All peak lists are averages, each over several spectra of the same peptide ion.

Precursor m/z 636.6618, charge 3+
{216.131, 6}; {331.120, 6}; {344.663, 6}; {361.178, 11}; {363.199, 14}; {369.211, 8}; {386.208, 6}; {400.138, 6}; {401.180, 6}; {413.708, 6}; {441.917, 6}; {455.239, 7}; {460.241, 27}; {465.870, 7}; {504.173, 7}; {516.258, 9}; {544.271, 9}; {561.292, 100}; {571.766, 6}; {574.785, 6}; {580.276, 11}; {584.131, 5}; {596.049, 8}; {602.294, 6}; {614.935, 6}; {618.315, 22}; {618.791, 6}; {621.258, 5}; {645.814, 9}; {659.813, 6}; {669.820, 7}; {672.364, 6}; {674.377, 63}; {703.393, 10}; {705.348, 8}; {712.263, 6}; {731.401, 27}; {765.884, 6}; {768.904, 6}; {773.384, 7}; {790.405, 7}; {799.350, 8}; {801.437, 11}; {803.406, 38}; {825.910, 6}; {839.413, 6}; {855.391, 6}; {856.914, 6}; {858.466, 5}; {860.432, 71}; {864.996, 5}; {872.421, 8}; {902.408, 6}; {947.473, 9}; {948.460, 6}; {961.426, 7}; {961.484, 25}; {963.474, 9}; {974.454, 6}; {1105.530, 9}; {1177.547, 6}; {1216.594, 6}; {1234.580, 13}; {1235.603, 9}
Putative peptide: SKFPSAISETGEITVEGR
Match confidence: secure
PTMs: none
Molecular formula: C82H134N22O30
Monoisotopic mass: 1906.9636 Da
Matched intensity: 66%
Order not shown by the fragments: S1-K2, S5-A6, S8-E9, T14-V15, E16-R18
Explained peaks:
361.178 y3
561.292 y5
674.377 y6
803.406 y7
860.432 y8
961.484 y9
1177.547 y11
645.814 y12++
773.384 y15++
216.131 b2
363.199 b3
460.241 b4
618.315 b6
731.401 b7
947.473 b9
1105.530 b11
1234.580 b12
544.271 y5-NH3
580.276 y11-H2O++
516.258 b10-NH3++
1216.594 b12-H2O
765.884 b15-NH3++
369.211 int(PSAI)
1235.603 b12 13C

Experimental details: Organism of origin: Zea mays. Fragmentation was done with CID.